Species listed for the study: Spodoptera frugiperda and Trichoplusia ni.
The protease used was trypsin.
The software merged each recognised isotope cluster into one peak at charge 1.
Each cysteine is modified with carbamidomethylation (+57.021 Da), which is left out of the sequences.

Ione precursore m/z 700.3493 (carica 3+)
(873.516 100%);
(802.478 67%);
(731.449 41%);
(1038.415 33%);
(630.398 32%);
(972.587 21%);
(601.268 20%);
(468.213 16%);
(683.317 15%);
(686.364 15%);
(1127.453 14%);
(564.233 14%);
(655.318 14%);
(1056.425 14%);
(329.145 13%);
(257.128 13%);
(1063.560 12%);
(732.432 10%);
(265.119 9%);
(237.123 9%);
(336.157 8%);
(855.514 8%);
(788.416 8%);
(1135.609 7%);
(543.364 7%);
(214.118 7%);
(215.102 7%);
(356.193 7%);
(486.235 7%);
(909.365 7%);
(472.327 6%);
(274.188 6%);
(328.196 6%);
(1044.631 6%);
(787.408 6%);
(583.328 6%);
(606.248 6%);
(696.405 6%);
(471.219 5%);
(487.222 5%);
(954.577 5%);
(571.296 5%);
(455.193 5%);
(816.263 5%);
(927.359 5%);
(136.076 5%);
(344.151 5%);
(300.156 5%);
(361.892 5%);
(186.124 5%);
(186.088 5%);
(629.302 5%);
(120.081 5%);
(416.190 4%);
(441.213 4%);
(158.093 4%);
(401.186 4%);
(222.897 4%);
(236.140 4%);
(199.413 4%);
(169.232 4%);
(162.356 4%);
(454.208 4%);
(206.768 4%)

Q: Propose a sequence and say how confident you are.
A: M(+15.99)TIDEYGTEAVAATSAILAR
Certainty: 0.99

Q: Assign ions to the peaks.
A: {"136.076": "imm Y", "158.093": "y1-NH3+", "300.156": "internal-EAV", "472.327": "y4+", "543.364": "y5+", "606.248": "b5+", "630.398": "y6+", "731.449": "y7+", "802.478": "y8+", "855.514": "y9-H2O+", "873.516": "y9+", "909.365": "b8-H2O+", "954.577": "y10-H2O+", "972.587": "y10+", "1038.415": "b9-H2O+", "1056.425": "b9+", "1127.453": "b10+"}